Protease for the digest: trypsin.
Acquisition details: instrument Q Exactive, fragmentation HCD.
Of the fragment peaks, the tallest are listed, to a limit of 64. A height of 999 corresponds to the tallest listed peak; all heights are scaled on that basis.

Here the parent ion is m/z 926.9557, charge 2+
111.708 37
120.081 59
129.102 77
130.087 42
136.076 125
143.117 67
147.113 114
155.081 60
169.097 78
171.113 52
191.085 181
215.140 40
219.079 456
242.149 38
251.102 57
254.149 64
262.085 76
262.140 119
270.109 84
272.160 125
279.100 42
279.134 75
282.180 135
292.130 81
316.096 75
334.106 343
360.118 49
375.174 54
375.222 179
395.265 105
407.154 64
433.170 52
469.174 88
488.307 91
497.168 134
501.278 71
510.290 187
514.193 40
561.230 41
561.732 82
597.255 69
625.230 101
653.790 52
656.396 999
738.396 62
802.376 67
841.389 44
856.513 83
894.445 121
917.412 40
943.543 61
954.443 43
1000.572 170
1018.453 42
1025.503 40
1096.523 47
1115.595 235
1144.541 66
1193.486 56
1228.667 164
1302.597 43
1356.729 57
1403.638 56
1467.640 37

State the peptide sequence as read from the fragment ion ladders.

The neutral mass of the precursor (m/z 926.9557, 2+) is 1851.897 Da.

y ions read from the C-terminal end; the starting point is water plus a proton (19.018):
y1 147.113: +128.095 = K
y2 262.140: +115.027 = D
y3 375.222: +113.082 = L/I
y4 488.307: +113.085 = L/I
y6 656.396: +168.089 = a gap that could be A + P
y8 856.513: +200.117 = a gap that could be L/I + S, or T + V
y9 943.543: +87.030 = S
y10 1000.572: +57.029 = G
y11 1115.595: +115.023 = D
y12 1228.667: +113.072 = L/I
y13 1356.729: +128.062 = Q
Step from the last y ion to MH+: 496.18 = a stretch that the mass alone does not identify

Take a proton (1.007) as the start and read the b series from the N-terminus:
b2 219.079: +218.072 = a gap that could be A + M(+15.99), or M + S
b3 334.106: +115.027 = D
b4 497.168: +163.062 = Y
b5 625.230: +128.062 = Q

Result: {218.072}DYQLDGS{200.117}{168.089}LLDK, incomplete where a mass is shown. I and L are not distinguished.

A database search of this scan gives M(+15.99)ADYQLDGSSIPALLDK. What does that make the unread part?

218.072 = M(+15.99)A (calculated 218.073)
200.117 = SI (calculated 200.116)
168.089 = PA (calculated 168.090)
Peptide mass: 1851.892 Da (calculated).

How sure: 99%
Fragment assignments:
147.113  y1
262.140  y2
375.222  y3
488.307  y4
656.396  y6
856.513  y8
943.543  y9
1000.572  y10
1115.595  y11
1228.667  y12
1356.729  y13
219.079  b2
334.106  b3
497.168  b4
625.230  b5
129.102  y1-H2O
130.087  y1-NH3
155.081  b2-CH4SO
270.109  b3-CH4SO
316.096  b3-H2O
433.170  b4-CH4SO
561.230  b5-CH4SO
191.085  a2
469.174  a4
169.097  int. PA
242.149  int. QL
251.102  int. DY-CO
279.100  int. DY
282.180  int. IPA
292.130  int. YQ
395.265  int. IPAL
407.154  int. DYQ
510.290  int. PALLD
136.076  imm. Y